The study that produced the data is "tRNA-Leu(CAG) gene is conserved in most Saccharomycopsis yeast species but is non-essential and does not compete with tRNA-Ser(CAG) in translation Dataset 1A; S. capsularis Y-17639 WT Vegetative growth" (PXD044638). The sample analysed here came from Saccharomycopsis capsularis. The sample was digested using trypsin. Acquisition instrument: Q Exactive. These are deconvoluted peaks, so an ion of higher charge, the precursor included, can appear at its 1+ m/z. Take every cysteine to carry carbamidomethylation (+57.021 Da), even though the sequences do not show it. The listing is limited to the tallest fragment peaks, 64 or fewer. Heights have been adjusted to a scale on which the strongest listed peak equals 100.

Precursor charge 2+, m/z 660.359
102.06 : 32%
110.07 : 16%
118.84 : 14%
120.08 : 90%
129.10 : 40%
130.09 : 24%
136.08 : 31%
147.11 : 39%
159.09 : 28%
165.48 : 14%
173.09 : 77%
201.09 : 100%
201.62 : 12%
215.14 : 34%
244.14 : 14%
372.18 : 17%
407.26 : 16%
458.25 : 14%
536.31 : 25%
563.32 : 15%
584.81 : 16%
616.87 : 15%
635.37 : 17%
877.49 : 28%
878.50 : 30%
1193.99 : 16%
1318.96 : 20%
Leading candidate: AELEEIVEFLK
Match probability: 99%
Chemical formula: C61H98N12O20 | Calculated mass: 1318.7020 Da | Backbone bonds with an ion: 6 of 10 | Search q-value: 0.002
Marked peaks: 147.11 y1; 407.26 y3; 536.31 y4; 635.37 y5; 877.49 y7; 201.09 b2; 129.10 y1-H2O; 130.09 y1-NH3; 173.09 a2; 372.18 int(ELE); 102.06 immonium E; 120.08 immonium F